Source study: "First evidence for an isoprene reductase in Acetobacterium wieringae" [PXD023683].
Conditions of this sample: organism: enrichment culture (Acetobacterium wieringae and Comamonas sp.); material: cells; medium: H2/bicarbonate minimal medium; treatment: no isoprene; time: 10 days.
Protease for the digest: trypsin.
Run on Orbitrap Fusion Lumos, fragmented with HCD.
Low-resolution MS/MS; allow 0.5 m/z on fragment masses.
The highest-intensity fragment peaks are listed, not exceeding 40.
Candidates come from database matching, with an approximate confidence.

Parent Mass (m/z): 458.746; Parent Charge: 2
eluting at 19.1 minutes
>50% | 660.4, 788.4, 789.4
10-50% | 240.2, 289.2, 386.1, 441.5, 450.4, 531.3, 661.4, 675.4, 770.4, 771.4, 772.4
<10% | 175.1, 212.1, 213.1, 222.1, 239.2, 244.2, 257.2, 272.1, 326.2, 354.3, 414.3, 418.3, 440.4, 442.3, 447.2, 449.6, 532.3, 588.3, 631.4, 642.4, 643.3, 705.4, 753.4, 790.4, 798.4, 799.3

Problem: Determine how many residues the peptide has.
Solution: It contains 7 residues.

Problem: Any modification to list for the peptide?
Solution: No, nothing to report.

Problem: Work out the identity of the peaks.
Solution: 175.1 [y(1)+], 289.2 [y(2)+], 418.3 [y(3)+], 531.3 [y(4)+], 660.4 [y(5)+], 788.4 [y(6)+], 257.2 [b(2)+], 272.1 [y(2)-NH3+], 642.4 [y(5)-H2O+], 770.4 [y(6)-H2O+], 771.4 [y(6)-NH3+], 239.2 [b(2)-H2O+], 240.2 [b(2)-NH3+], 386.1 [b(3)+ or y(6)-H2O++], 532.3 [y(4)+ 13C], 661.4 [y(5)+ 13C], 772.4 [y(6)-NH3+ 13C], 789.4 [y(6)+ 13C]

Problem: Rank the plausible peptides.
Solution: KQELENR (near certain)

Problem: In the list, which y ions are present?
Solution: y1, y2, y3, y4, y5 and y6.

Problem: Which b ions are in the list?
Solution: b2.

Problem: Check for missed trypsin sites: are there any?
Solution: Missed sites: 1, after K1.

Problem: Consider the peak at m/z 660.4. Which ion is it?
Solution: Peak m/z 660.4 -> y(5)+: the last 5 residues (ELENR), charge 1+.